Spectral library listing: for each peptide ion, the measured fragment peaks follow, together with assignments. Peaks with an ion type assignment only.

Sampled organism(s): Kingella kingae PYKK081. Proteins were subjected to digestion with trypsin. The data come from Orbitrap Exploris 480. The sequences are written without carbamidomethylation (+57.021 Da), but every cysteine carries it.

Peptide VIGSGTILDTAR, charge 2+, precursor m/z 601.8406
171.114 99 int. IG
175.118 78 y1
185.165 556 a2
347.207 80 y3
575.314 136 y5
688.404 109 y6
933.511 105 y9
990.523 999 y10
ID confidence: 0.99